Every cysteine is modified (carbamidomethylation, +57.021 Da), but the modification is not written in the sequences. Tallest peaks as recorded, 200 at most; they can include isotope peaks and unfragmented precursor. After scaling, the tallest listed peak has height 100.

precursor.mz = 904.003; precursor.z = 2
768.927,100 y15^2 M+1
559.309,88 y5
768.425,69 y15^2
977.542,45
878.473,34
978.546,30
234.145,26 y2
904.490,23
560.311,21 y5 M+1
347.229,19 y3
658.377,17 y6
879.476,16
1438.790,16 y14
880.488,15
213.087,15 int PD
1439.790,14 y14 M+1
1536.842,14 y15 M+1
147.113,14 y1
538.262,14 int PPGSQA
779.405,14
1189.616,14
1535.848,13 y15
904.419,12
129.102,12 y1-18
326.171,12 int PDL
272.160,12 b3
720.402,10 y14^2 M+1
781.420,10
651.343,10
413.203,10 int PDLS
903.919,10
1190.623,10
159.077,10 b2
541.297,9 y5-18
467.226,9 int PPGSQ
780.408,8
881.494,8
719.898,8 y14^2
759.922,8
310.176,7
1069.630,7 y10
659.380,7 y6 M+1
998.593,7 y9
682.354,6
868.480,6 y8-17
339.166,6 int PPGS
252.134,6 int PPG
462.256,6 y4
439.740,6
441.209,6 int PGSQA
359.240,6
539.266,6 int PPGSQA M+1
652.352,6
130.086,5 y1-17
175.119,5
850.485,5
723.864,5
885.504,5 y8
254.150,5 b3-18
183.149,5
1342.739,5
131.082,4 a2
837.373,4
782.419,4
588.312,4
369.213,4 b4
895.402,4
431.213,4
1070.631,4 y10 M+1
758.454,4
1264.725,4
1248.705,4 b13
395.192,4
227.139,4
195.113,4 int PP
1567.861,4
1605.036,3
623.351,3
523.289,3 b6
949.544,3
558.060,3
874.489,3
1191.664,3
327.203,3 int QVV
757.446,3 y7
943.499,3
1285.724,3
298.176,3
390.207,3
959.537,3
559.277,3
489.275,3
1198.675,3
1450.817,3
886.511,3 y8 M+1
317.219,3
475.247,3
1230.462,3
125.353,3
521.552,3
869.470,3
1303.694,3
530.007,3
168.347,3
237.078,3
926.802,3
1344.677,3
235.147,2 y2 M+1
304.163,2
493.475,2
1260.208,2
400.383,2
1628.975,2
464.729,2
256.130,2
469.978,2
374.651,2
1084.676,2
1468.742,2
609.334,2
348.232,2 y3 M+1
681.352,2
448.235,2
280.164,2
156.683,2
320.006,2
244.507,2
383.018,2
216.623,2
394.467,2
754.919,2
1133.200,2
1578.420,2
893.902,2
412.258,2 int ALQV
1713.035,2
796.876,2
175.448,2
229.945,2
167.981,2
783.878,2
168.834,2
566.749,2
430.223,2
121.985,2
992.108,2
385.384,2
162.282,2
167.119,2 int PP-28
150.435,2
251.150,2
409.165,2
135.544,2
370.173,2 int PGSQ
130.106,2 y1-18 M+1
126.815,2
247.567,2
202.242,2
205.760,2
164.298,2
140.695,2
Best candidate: SALPPGSQALQVVPDLSK
Assignment confidence: 99%
Other contenders: none close
Source protein: Zinc finger protein 384 (ZNF384, Q8TF68)
Measured neutral mass: 1805.991 Da
Residues the ladder does not order: S1-A2, P5-G6, S7-Q8

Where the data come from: Derived from Homo sapiens. Sample details: clinical group: histologically normal; time: adult; material: CD4+ T cells; extract: basic reversed-phase peptide fractionation; method: basic reversed-phase fractionation, LTQ Orbitrap Elite; fraction: 19. The experiment used HCD for fragmentation.